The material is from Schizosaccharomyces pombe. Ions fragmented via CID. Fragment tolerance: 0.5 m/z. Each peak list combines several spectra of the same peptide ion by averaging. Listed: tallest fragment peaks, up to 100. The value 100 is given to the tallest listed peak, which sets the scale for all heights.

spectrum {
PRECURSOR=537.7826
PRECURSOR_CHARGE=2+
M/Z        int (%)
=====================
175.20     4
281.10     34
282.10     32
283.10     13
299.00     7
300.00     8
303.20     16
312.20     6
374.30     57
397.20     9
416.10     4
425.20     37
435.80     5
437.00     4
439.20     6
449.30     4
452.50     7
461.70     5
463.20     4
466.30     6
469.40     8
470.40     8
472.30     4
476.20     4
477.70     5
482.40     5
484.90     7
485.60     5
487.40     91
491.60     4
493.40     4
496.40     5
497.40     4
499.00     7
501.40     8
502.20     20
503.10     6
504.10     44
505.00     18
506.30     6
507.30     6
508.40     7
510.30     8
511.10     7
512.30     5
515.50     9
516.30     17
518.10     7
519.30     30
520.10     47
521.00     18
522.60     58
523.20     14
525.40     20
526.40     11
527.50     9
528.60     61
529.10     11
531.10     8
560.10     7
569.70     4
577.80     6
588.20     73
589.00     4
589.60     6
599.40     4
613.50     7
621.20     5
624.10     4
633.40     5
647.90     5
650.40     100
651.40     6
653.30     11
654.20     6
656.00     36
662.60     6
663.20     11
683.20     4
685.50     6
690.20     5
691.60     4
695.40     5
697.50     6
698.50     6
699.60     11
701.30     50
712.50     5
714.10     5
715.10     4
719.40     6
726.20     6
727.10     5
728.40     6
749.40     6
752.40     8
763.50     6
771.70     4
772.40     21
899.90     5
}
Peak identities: 650.40 [y5+], 487.40 [y4+], 588.20 [b5+], 528.60 [parent-H2O++], 374.30 [y3+], 701.30 [b6+], 425.20 [b4+], 772.40 [b7+], 303.20 [y2+], 397.20 [a4+], 651.40 [y5+ 13C], 312.20 [b3+], 763.50 [y6+], 633.40 [y5-NH3+], 175.20 [y1+]
Proposed peptide: Q[-17.0265]EALYLAQR
Conf.: secure, 99%
Competing matches: none in contention
Modifications: cyclisation to pyroglutamate on Q1 | Molecular formula: C48H75N13O15 | Bond coverage: 6 of 8 | Source protein: Probable proteasome subunit beta type-5 (pts1, P30655)